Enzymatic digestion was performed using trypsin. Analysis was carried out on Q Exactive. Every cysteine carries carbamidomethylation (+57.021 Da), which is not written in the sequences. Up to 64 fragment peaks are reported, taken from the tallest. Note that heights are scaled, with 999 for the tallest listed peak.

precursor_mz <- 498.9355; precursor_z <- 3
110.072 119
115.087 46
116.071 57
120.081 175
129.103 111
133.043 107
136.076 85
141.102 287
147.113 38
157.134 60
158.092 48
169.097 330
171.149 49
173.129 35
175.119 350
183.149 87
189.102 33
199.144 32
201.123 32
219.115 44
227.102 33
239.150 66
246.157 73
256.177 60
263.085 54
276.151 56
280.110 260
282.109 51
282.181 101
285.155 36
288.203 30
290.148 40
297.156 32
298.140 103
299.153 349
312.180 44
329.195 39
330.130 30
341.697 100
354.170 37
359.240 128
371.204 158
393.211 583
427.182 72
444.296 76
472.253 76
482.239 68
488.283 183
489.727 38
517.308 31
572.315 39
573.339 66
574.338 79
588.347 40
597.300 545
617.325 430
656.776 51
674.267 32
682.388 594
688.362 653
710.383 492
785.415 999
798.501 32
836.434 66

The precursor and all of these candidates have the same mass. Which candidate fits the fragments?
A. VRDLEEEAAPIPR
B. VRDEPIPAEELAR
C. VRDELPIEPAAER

B. Counting the matched b and y ions gives 3 for A, 13 for B and 6 for C.

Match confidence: near certain
Annotation: 120.08 is b2-NH3++; 141.10 is internal-PA-CO; 158.09 is y1-NH3; 169.10 is internal-PA; 175.12 is y1; 227.10 is internal-EP; 239.15 is b2-NH3; 246.16 is y2; 256.18 is b2; 282.18 is internal-IPA; 290.15 is b5-H2O++; 298.14 is internal-PAE; 299.15 is b5++; 330.13 is internal-AEE; 359.24 is y3; 371.20 is b3; 393.21 is y7++; 427.18 is internal-PAEE; 482.24 is b4-H2O; 488.28 is y4; 597.30 is b5; 617.33 is y5; 682.39 is a6; 688.36 is y6; 710.38 is b6; 785.42 is y7